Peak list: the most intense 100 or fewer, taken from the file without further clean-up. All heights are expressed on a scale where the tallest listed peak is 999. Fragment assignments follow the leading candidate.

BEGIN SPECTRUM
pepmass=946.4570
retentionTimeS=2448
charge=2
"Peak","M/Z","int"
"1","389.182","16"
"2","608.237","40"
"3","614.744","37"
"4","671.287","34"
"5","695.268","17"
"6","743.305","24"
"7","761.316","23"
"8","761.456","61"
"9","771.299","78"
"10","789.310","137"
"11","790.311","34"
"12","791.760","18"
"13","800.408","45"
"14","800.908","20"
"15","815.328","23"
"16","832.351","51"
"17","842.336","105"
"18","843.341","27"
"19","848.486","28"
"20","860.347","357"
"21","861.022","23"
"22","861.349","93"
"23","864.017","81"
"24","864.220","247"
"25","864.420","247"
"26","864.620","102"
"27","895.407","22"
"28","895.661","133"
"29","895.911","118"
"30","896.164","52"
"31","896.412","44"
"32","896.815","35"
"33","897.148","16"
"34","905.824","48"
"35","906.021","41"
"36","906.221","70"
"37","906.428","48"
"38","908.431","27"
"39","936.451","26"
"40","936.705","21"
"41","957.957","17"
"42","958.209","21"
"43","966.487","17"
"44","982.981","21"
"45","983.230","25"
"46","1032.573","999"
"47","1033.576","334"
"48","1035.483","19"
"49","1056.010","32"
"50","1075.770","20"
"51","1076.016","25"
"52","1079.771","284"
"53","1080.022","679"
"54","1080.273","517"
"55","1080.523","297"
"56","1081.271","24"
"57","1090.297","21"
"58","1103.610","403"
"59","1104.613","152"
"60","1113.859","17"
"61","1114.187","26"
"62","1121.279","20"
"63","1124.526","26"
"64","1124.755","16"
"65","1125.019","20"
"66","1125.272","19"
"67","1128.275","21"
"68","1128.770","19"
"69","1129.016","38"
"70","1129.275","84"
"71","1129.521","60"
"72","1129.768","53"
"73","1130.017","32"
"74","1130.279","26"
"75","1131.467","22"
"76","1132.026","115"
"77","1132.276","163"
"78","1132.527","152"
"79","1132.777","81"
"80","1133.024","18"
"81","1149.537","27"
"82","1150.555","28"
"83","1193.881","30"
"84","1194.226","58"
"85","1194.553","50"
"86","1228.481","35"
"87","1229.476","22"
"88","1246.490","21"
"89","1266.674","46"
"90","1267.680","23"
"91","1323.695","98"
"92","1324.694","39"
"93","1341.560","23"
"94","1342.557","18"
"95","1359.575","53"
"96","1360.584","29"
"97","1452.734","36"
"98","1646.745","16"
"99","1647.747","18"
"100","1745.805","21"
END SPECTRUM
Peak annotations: 761.456 is y7; 848.486 is y8; 1032.573 is y10; 1103.610 is y11; 1266.674 is y12; 1323.695 is y13; 1452.734 is y14; 800.408 is y15++; 789.310 is b6; 860.347 is b7; 1131.467 is b10; 1646.745 is b15; 1745.805 is b16; 608.237 is b5-H2O; 771.299 is b6-H2O; 842.336 is b7-H2O; 761.316 is a6; 832.351 is a7; 389.182 is internal GYAP; 790.311 is b6 iso1; 800.908 is y15++ iso1; 843.341 is b7-H2O iso1; 861.349 is b7 iso1; 1033.576 is y10 iso1; 1104.613 is y11 iso1; 1267.680 is y12 iso1; 1324.694 is y13 iso1; 1647.747 is b15 iso1
Likeliest peptide: EYFEGYAPSSPSFALVK
Confidence: 0.99
Could also be: none
Explained intensity: 40%
Cleavages seen: 10 of 16
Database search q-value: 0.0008
Source protein: Bacilliredoxin SAV1514 (SAV1514, Q99TX9)
Species: Staphylococcus aureus
Neutral mass: 1890.899 Da

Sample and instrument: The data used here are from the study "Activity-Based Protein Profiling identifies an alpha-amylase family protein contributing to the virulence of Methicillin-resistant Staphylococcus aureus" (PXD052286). The analysed material came from Staphylococcus aureus. Live cells labelled with biotinylated probes (2 µM) or DMSO, lysed in RIPA, streptavidin enrichment, on-bead trypsin digestion, C18 cleanup; nanoLC C18 60 min gradient, Orbitrap Exploris 480 DDA Top20; Proteome Discoverer 2.5. Experimental condition: strain: USA300 JE2; material: cells; medium: tryptic soy agar with 100 mM MgCl2; time: 24 h growth; extract: streptavidin enrichment of probe-labelled proteins. enzyme=trypsin. Peptide fragmentation: CID.